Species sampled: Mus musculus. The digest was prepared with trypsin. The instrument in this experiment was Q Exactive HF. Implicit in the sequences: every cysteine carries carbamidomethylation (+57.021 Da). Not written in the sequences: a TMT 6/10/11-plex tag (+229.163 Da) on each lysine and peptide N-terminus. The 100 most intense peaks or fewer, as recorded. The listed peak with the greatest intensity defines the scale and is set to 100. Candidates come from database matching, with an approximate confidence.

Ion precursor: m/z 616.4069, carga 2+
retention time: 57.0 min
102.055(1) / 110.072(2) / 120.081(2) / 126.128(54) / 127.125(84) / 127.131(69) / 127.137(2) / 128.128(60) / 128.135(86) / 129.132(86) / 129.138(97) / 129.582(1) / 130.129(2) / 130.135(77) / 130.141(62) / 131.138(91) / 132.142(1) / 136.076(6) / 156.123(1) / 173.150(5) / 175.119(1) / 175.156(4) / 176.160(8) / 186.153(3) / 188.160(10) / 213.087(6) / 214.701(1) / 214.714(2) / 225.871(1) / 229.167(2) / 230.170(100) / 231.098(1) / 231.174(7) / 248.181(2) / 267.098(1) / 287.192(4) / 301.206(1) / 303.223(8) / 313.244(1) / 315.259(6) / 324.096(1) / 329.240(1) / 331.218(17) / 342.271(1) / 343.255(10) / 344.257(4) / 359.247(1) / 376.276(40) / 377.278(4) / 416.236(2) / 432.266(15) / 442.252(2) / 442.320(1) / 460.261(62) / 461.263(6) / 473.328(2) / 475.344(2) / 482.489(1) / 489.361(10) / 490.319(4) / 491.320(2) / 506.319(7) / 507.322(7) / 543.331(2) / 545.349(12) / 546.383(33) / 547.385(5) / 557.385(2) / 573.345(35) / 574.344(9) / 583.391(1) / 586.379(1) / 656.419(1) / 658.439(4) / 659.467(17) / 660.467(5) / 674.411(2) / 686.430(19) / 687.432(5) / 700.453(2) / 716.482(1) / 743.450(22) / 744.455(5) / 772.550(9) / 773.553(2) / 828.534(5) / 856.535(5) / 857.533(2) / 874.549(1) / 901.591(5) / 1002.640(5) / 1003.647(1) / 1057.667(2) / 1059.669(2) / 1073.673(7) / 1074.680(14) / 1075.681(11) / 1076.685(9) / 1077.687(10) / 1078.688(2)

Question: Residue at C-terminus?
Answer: That is lysine (K).

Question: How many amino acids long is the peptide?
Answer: The peptide is 7 residues long.

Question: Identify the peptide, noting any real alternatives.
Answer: TELLGLK (confidence 0.99)

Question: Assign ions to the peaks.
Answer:
y1 +K	376.276
y2 +L	489.361
y3 +G	546.383
y4 +L	659.467
y5 +L	772.550
y6 +E	901.591
b1 +T	331.218
b2 +E	460.261
b3 +L	573.345
b4 +L	686.430
b5 +G	743.450
b6 +L	856.535
y1-NH3	359.247
b2-H2O	442.252
a1	303.223
a2	432.266
a3	545.349
a4	658.439
a6	828.534
Imm-E	102.055
tag ion	230.170
reporter ion	126.128
reporter ion	127.125
reporter ion	127.131
reporter ion	127.137
reporter ion	128.128
reporter ion	128.135
reporter ion	129.132
reporter ion	129.138
reporter ion	130.129
reporter ion	130.135
reporter ion	130.141
reporter ion	131.138
reporter ion iso1	132.142
tag ion iso1	231.174
y1 iso1	377.278
b2 iso1	461.263
y3 iso1	547.385
b3 iso1	574.344
y4 iso1	660.467
b4 iso1	687.432
b5 iso1	744.455
y5 iso1	773.553
b6 iso1	857.533

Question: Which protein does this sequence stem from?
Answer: Ubiquinol-cytochrome c reductase complex assembly factor 6 (Uqcc6, Q8BTC1), residues 50 to 56.

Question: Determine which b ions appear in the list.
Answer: b1, b2, b3, b4, b5 and b6.

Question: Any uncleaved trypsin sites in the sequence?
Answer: There are none.